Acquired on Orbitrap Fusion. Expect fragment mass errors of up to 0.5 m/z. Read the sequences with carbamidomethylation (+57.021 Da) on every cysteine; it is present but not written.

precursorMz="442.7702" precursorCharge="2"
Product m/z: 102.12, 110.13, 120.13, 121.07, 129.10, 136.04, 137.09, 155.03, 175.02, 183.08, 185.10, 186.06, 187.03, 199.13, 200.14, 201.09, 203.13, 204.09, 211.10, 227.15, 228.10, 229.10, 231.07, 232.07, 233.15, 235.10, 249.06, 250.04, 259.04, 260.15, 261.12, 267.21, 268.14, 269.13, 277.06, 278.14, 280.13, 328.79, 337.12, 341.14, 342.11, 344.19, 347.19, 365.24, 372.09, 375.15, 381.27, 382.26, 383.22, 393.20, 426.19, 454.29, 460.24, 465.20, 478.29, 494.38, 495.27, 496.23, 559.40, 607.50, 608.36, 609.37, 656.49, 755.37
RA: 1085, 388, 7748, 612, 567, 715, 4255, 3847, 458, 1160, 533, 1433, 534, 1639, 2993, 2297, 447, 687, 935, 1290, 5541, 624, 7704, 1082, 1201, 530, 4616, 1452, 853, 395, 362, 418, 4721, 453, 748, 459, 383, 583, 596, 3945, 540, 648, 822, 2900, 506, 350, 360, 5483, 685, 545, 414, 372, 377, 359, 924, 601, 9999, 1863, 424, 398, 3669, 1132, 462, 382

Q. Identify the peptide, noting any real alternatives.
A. EFILNLK[Label:13C(6)15N(2)] (99%)

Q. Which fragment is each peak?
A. 495.27 -> y4, 120.13 -> imm. F, 382.26 -> y3, 268.14 -> y2, 249.06 -> a2, 137.09 -> y1-H2O, 155.03 -> y1, 608.36 -> y5, 365.24 -> y3-NH3, 496.23 -> y4 13C, 609.37 -> y5 13C, 102.12 -> a1, 478.29 -> y4-NH3, 259.04 -> b2-H2O, 277.06 -> b2, 383.22 -> y3 13C, 372.09 -> b3-H2O, 755.37 -> y6

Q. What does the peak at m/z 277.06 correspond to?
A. The ion observed at m/z 277.06 is b2. It represents the first 2 residues (EF), charge 1+.

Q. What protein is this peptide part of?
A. Neurolysin, mitochondrial (NLN, Q9BYT8), residues 335 to 341.